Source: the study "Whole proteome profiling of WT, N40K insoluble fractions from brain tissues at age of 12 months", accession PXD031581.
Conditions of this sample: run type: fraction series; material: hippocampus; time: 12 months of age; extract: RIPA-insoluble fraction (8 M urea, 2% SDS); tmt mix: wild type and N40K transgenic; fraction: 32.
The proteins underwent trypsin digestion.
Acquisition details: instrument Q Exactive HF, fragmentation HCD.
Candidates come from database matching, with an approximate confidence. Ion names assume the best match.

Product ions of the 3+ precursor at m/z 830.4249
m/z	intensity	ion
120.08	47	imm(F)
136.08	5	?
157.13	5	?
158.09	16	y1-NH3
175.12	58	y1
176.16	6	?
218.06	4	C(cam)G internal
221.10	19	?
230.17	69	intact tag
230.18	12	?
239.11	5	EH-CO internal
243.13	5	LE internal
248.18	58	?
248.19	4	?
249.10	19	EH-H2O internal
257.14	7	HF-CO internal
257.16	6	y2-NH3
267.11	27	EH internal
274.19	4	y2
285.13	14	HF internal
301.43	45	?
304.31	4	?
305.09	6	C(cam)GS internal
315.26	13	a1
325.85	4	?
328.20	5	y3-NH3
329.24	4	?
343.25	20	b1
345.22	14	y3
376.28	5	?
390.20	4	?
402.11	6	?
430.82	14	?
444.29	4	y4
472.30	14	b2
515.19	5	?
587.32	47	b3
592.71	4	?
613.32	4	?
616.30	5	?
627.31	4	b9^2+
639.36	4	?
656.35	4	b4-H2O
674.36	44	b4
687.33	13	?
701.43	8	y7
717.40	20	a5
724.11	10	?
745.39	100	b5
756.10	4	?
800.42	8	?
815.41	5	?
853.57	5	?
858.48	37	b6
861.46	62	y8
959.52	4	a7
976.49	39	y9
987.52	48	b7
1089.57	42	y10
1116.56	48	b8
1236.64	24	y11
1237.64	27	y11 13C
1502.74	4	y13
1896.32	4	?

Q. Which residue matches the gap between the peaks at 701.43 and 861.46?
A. The difference is 160.03, which corresponds to cysteine (C) with carbamidomethylation, residue mass 160.03.

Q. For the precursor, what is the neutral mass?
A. 2488.253 Da, i.e. (m/z − 1.00728) × 3.

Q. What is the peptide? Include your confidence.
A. (tmt)-IEDSALEEHFLDC(cam)GSIVAVR
Probability: 0.99
Other possibilities: none close

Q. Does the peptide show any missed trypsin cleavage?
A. No missed cleavages.